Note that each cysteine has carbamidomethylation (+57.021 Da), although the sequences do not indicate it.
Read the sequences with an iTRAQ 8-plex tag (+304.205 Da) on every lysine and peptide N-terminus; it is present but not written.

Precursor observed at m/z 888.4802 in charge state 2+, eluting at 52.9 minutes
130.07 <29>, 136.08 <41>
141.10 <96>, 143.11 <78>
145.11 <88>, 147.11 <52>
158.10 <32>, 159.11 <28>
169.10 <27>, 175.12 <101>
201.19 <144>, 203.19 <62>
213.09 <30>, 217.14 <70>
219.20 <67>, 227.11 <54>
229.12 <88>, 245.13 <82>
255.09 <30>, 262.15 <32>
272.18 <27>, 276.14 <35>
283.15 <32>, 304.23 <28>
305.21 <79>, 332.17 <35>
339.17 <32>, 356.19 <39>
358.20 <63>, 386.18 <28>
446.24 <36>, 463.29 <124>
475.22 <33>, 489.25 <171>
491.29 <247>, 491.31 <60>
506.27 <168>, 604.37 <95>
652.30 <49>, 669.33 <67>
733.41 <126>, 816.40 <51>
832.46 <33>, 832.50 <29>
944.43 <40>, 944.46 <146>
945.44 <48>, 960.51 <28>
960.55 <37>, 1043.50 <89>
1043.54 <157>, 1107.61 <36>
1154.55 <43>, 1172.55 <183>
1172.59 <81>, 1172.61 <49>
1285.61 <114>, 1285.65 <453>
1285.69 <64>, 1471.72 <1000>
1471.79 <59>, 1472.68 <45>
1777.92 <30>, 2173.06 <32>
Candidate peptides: {"WIEVGAFYPFSR": "confident"}
Modified residues: only the fixed ones
Molecular formula: C80[13C]7H122N19[15N]O20
Calculated mass: 1774.9349 Da
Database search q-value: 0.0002
Observed mass: 1774.946 Da
Peak identities: y2 = 262.15; intact tag = 305.21; a1 = 463.29; y4-17 = 489.25; b1 = 491.29; y4 = 506.27; b2 = 604.37; y5-17 = 652.30; y5 = 669.33; b3 = 733.41; y6 = 816.40; b4 = 832.50; y8 = 944.46; b6 = 960.55; y9 = 1043.54; b7 = 1107.61; y10-18 = 1154.55; y10 = 1172.59; y11 = 1285.65

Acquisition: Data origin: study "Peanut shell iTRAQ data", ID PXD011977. This sample is of Arachis hypogaea origin. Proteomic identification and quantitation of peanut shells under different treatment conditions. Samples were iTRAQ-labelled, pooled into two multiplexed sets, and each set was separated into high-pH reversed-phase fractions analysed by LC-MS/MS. Conditions of this sample: run type: fraction series; material: shell; extract: high-pH reversed-phase peptide fraction; itraq channels: mixed treatment conditions. The enzyme used for digestion was trypsin. The instrument was TripleTOF 5600.